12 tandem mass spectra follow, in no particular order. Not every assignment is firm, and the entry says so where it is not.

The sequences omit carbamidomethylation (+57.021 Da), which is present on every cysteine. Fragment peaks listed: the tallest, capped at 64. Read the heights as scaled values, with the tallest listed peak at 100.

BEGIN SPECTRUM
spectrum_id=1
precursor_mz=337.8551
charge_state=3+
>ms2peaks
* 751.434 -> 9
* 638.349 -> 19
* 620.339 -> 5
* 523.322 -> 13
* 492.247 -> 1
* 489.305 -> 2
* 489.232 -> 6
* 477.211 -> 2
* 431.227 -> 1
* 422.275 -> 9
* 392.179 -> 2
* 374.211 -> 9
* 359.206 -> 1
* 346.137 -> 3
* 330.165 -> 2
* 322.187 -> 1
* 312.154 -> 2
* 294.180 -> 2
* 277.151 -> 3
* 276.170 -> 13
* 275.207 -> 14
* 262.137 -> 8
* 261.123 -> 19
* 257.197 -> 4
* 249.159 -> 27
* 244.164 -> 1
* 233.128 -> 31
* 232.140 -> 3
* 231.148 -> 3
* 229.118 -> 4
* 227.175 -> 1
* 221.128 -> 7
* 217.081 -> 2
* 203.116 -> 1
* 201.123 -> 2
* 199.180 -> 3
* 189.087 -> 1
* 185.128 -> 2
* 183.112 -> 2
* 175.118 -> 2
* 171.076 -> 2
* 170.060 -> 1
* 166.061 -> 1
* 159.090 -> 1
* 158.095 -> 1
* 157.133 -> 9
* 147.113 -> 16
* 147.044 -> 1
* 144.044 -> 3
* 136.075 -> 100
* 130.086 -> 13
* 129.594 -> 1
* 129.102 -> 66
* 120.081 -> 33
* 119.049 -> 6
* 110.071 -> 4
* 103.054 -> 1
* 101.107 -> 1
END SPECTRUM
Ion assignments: no assignments
Peptide matches: unknown

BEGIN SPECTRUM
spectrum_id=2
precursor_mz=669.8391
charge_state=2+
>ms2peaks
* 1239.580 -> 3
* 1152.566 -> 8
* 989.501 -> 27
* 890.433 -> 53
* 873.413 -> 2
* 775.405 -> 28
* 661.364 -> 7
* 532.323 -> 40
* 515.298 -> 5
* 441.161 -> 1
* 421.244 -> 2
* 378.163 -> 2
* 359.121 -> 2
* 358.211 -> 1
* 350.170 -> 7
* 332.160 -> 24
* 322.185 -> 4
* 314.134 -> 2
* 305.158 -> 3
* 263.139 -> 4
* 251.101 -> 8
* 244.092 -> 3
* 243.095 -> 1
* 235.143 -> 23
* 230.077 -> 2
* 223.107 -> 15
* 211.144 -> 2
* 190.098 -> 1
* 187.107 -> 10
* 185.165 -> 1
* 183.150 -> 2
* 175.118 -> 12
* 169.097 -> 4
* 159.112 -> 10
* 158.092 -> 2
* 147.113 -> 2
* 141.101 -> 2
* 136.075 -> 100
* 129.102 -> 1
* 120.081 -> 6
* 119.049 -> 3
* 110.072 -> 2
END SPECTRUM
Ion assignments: no assignments
Peptide matches: unidentified

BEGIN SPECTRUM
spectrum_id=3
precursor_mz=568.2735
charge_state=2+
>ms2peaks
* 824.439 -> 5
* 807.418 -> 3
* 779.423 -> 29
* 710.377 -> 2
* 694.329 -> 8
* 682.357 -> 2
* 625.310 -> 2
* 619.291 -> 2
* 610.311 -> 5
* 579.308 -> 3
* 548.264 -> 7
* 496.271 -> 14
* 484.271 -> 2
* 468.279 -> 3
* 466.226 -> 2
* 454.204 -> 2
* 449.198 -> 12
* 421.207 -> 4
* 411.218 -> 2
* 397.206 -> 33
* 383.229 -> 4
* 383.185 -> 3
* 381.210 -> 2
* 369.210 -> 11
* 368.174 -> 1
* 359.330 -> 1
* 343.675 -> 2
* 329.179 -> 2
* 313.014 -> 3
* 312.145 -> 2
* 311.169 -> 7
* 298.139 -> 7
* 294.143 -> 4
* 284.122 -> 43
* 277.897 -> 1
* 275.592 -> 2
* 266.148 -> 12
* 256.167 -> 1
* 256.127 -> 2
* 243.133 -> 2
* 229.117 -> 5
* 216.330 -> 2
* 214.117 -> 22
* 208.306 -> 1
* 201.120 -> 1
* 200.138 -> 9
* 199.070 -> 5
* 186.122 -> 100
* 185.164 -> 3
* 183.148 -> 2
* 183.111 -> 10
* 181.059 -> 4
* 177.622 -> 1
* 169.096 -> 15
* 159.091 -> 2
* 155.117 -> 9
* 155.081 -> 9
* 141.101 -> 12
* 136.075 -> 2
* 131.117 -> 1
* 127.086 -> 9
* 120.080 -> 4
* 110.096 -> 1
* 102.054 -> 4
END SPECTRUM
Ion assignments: no assignments
Peptide matches: none found

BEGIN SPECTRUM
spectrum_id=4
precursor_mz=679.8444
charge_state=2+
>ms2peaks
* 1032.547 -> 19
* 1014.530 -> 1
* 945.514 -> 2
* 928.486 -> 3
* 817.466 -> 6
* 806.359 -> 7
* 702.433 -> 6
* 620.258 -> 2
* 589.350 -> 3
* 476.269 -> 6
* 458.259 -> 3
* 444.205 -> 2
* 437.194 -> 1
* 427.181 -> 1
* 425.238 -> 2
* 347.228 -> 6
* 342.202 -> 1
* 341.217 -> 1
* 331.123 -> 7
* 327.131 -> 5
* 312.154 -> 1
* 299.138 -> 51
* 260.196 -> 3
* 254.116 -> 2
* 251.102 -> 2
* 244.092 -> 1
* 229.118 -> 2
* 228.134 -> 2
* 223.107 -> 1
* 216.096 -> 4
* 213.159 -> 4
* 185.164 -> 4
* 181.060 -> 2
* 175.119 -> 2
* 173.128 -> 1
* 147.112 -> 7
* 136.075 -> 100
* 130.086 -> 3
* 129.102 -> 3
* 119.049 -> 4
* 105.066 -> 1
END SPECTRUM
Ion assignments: no assignments
Peptide matches: none found

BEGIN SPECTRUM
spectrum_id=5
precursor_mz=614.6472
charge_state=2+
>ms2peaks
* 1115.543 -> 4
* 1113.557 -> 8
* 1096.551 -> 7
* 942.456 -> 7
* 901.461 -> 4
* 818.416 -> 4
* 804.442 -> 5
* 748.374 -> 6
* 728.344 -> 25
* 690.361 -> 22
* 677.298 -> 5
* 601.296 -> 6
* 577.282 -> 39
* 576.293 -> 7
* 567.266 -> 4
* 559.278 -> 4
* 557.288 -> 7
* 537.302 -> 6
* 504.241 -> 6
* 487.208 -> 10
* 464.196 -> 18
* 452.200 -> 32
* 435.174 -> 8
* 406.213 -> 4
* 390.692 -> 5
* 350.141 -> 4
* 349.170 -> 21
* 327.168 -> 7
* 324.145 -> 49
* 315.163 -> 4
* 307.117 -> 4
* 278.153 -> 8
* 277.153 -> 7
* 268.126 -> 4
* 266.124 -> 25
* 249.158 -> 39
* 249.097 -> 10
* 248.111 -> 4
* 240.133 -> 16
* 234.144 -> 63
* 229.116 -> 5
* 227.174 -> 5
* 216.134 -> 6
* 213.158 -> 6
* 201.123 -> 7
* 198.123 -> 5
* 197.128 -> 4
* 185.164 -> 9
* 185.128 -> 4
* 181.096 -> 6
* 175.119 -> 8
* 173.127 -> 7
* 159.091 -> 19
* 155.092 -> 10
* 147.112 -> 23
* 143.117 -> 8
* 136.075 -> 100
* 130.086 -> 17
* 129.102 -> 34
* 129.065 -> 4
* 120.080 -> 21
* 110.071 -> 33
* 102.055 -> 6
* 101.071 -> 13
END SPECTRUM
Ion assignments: no assignments
Peptide matches: unknown

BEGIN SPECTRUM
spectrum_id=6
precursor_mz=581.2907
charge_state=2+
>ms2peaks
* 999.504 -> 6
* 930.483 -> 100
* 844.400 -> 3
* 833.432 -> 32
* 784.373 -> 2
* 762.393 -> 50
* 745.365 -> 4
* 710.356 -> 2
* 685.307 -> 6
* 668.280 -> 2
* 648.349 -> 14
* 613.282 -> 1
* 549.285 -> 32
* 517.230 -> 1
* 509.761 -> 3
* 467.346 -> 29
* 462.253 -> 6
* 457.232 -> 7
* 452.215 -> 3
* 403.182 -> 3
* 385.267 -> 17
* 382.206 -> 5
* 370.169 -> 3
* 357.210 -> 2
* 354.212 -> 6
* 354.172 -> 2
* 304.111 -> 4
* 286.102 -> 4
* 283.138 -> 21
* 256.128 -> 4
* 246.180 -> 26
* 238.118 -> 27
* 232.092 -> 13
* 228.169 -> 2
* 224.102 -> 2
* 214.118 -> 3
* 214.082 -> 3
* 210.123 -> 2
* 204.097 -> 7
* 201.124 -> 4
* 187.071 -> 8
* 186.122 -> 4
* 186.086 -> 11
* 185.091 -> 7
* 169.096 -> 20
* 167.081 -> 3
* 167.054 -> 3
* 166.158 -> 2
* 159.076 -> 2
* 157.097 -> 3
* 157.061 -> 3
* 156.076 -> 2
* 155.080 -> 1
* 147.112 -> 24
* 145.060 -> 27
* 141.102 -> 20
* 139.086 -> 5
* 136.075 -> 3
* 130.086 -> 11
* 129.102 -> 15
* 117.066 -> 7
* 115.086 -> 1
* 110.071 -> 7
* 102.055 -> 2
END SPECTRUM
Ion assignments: no assignments
Peptide matches: no reliable match

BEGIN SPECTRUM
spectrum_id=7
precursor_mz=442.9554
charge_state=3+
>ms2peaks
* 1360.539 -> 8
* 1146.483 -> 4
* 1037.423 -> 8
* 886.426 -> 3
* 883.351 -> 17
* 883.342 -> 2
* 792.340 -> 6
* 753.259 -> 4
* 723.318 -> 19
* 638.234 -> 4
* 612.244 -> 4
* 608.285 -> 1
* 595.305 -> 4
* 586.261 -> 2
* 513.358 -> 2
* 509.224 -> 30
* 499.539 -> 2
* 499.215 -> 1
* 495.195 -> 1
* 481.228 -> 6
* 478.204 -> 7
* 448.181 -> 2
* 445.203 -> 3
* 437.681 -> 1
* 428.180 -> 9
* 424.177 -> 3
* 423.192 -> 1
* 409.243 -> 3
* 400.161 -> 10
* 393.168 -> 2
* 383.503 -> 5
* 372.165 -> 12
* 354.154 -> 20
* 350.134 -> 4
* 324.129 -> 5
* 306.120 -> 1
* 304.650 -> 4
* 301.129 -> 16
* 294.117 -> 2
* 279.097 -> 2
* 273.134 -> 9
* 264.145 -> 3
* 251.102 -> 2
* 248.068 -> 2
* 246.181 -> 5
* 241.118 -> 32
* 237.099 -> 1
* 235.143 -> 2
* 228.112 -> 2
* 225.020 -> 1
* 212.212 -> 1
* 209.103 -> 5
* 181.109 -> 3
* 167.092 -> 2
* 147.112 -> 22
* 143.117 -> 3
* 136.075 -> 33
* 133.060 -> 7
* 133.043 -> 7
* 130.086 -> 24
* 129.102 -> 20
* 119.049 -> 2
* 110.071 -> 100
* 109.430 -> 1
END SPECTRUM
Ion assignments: no assignments
Peptide matches: no peptide assigned

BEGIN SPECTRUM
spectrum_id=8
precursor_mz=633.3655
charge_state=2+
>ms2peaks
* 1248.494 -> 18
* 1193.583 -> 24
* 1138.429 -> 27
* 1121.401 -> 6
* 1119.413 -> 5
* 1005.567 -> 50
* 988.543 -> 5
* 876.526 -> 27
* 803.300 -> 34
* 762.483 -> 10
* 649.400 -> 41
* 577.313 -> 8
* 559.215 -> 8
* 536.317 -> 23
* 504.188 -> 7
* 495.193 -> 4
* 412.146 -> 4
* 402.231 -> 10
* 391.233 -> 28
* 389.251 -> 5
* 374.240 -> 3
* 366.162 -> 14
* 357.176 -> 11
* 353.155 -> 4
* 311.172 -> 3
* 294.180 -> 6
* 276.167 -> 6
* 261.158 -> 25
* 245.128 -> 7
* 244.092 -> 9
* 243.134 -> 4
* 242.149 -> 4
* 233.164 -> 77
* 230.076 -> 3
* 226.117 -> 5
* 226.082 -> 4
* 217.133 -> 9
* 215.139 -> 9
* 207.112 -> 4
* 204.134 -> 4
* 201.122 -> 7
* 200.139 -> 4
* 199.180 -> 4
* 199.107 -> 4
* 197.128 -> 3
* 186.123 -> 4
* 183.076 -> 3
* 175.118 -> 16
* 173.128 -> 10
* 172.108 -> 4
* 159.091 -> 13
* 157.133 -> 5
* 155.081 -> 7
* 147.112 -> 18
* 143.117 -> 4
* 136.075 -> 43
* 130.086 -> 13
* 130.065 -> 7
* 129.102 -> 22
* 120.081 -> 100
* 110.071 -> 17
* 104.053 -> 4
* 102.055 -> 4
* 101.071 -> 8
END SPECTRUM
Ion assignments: no assignments
Peptide matches: none found

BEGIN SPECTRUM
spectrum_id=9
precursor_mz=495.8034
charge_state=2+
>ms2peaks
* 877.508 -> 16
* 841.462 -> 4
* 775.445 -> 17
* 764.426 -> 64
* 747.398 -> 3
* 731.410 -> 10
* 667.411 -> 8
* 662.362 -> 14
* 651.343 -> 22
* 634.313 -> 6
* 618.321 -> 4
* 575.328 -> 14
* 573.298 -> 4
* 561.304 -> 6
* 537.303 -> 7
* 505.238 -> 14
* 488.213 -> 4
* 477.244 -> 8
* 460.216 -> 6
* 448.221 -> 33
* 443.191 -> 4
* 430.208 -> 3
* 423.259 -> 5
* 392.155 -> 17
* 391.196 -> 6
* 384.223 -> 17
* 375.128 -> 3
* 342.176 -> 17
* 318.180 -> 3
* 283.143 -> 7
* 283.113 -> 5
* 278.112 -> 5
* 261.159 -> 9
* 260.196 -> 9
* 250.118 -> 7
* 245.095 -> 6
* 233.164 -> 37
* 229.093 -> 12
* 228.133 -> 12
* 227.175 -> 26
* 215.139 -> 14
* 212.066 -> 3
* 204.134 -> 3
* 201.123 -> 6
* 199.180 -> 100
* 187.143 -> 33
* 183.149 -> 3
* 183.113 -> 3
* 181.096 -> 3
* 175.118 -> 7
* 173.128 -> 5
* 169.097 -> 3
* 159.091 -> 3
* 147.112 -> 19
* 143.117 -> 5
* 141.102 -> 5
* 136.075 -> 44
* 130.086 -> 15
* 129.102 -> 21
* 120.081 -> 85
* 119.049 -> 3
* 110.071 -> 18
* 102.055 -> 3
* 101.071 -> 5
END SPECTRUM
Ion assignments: no assignments
Peptide matches: unidentified

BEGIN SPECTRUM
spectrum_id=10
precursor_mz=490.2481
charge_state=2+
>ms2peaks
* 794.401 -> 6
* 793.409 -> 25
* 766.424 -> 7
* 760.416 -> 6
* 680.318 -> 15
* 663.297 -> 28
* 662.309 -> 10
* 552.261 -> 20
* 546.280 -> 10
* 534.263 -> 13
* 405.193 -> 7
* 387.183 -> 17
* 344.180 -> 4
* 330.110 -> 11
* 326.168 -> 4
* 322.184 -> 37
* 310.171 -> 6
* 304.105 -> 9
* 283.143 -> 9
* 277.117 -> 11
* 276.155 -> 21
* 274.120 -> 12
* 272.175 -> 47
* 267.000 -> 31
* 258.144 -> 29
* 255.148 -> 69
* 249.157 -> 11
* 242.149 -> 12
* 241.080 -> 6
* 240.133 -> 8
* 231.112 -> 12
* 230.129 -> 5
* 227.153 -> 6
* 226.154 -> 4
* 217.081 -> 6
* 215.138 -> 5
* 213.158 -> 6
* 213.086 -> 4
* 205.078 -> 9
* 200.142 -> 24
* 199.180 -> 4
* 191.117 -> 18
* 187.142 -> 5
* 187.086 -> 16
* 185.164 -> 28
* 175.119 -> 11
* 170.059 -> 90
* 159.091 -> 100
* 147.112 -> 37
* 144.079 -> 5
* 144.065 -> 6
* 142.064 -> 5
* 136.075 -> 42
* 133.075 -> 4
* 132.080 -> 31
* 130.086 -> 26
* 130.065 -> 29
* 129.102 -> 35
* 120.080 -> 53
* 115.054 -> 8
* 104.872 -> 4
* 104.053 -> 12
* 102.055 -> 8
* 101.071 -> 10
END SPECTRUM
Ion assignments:
  147.112 y1 +K
  276.155 y2 +E
  405.193 y3 +E
  552.261 y4 +F
  680.318 y5 +Q
  793.409 y6 +L
  129.102 y1-H2O
  130.086 y1-NH3
  258.144 y2-H2O
  387.183 y3-H2O
  534.263 y4-H2O
  662.309 y5-H2O
  663.297 y5-NH3
  272.175 a2
  101.071 Q immonium
  102.055 E immonium
  120.080 F immonium
  159.091 W immonium
Peptide matches:
1. WLQFEEK | almost certain

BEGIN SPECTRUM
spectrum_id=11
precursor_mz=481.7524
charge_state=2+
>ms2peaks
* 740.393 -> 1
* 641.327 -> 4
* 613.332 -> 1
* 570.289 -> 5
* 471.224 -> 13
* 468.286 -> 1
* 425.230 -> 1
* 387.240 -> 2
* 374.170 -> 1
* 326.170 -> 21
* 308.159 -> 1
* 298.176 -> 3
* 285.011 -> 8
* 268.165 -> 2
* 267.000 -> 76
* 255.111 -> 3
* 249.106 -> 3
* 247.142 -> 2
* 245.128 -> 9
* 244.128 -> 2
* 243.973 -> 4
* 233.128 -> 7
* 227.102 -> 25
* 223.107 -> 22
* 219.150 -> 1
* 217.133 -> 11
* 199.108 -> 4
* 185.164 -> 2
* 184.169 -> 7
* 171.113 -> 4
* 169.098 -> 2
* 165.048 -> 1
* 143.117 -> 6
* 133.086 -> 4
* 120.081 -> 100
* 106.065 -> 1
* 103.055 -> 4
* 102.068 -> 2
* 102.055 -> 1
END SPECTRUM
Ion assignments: no assignments
Peptide matches: no confident match

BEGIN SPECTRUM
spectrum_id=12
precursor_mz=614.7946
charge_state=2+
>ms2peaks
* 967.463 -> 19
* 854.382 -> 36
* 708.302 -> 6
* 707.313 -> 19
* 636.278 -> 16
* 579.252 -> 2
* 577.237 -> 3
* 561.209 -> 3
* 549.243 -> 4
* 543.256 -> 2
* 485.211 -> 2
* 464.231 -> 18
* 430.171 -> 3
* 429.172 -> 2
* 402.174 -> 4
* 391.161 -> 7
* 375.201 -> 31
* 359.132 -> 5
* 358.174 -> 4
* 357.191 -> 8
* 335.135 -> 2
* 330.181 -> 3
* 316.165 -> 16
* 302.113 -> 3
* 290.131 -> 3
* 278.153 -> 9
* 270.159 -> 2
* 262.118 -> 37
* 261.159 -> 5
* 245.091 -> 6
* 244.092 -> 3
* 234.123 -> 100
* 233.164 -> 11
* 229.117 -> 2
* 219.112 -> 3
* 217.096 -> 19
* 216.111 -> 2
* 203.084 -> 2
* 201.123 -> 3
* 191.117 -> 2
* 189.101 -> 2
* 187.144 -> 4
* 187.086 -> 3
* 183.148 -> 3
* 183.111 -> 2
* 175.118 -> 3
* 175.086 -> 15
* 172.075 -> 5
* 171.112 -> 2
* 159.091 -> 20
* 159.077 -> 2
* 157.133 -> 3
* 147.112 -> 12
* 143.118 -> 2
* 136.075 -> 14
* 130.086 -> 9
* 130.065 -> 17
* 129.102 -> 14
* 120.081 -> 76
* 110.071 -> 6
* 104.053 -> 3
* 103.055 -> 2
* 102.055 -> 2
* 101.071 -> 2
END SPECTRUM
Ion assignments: no assignments
Peptide matches: none found

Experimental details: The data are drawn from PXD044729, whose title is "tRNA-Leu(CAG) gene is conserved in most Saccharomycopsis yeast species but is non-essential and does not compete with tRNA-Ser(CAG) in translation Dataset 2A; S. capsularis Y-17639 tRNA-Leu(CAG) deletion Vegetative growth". organism=Saccharomycopsis capsularis. Cells from YPD agar (3 days, 25°C) lysed and digested with LysC/trypsin using the Preomics iST kit (whole lysate or iST fractionation); C18 nanoLC with an ACN gradient; Q Exactive data-dependent top-12 HCD acquisition. The sample was digested using trypsin. Instrument: Q Exactive. Fragments with a clear isotope pattern were recalculated as singly charged ions.